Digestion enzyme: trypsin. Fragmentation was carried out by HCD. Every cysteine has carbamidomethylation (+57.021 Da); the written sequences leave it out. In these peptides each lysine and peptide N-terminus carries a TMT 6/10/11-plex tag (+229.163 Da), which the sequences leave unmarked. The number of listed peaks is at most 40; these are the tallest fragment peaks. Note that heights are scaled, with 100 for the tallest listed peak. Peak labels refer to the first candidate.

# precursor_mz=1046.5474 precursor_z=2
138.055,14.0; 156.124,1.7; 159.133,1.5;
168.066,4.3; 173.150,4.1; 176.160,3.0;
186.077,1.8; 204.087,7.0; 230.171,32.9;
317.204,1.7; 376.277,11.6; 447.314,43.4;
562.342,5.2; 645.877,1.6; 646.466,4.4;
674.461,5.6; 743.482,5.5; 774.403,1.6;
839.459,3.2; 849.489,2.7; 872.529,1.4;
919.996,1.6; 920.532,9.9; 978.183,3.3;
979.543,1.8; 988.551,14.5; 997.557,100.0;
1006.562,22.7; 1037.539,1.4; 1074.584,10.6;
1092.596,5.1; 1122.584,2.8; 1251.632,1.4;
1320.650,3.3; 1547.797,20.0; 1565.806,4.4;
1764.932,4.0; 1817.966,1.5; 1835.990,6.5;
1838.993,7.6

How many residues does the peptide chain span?
Number of residues: 13.

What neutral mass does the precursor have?
Multiplying (m/z − 1.00728) by 2 gives a neutral mass of 2091.080 Da.

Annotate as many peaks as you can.
y1 (376.28), y2 (447.31), y3 (562.34), y6 (849.49), y7 (920.53), y9 (1122.58), y10 (1251.63), b1 (317.20), b2 (674.46), y11-H3PO4 (1320.65), y12-H3PO4(2+) (839.46), b3-H3PO4 (743.48), b4-H3PO4 (872.53), b6-H3PO4 (1074.58), b11-H3PO4 (1547.80), b11-H3PO4(2+) (774.40), a2 (646.47), parent-H3PO4(2+) (997.56), parent-H2O(2+) (1037.54), intact tag (230.17)

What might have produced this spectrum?
1. SKS[+79.9663]ESDASSLDAK - 99%

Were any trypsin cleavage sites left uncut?
The enzyme failed to cut after K2, giving a count of 1.

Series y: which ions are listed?
y1, y2, y3, y6, y7, y9 and y10.

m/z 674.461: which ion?
The peak at m/z 674.461 is the ion b2, which here means the first 2 residues (SK), charge 1+.

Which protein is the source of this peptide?
Ankyrin-2 (Ank2, Q8C8R3), residues 3341 to 3353.